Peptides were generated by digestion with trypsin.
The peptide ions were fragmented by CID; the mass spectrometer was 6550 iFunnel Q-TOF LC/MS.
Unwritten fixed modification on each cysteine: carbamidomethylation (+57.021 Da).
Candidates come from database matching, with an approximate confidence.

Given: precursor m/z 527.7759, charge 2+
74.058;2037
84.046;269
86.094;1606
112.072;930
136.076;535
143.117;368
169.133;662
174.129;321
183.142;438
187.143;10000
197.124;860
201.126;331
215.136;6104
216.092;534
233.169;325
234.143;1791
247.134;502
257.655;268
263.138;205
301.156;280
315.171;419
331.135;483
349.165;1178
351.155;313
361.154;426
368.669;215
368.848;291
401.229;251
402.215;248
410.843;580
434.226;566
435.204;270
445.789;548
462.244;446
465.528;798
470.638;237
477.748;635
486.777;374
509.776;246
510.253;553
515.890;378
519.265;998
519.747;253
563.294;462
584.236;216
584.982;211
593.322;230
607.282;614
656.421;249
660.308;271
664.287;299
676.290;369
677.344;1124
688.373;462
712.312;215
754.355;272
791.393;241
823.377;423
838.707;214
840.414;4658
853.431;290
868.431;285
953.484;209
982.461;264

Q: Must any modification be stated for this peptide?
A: Modifications to report: none.

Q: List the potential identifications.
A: TLYNTLDSK
Estimated confidence: 0.99

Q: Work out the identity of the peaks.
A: 234.143: y2; 349.165: y3; 462.244: y4; 563.294: y5; 677.344: y6; 840.414: y7; 953.484: y8; 215.136: b2; 660.308: y6-NH3; 823.377: y7-NH3; 197.124: b2-H2O; 688.373: b6-H2O; 74.058: a1; 187.143: a2; 519.265: precursor-NH3^2+; 86.094: immonium L/I; 136.076: immonium Y